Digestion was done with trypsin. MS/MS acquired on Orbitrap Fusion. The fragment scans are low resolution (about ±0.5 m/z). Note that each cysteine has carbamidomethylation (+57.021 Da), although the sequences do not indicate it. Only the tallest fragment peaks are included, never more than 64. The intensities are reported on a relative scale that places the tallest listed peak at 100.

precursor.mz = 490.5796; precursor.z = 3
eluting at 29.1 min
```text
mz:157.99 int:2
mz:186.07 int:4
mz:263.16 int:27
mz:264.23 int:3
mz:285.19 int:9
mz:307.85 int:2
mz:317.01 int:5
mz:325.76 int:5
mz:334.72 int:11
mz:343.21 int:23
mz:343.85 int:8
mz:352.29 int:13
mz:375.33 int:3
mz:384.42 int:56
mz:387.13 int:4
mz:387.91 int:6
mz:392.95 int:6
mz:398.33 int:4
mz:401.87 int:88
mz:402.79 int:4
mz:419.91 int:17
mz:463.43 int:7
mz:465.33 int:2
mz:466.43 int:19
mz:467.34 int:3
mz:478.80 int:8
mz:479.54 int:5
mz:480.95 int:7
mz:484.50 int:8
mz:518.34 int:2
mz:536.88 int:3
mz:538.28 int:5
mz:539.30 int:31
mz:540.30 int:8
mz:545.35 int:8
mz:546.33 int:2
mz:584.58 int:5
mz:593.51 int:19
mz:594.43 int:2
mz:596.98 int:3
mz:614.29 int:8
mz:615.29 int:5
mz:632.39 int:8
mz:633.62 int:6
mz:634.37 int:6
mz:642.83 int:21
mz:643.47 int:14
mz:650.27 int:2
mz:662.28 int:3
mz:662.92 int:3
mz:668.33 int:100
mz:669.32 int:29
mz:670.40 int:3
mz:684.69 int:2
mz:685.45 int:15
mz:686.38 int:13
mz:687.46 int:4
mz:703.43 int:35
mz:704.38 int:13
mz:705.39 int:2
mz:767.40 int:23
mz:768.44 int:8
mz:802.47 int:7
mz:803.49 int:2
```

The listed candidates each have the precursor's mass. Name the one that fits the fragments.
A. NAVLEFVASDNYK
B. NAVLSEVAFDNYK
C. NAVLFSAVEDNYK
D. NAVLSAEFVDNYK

Choice C (NAVLFSAVEDNYK). Ion types: b and y; matched: 7 for A, 10 for B, 17 for C and 9 for D.

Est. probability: 0.99
Annotation:
186.07	b2
285.19	b3
334.72	y5^2
343.21	b7-H2O^2
352.29	b7^2
384.42	y6^2
398.33	b4
401.87	b8^2
419.91	y7^2
463.43	y8^2
466.43	b9^2
536.88	y9^2
539.30	y4
540.30	y4 13C
545.35	b5
546.33	b5 13C
593.51	y10^2
632.39	b6
642.83	y11^2
650.27	y5-H2O
668.33	y5
669.32	y5 13C
703.43	b7
704.38	b7 13C
767.40	y6
768.44	y6 13C
802.47	b8
803.49	b8 13C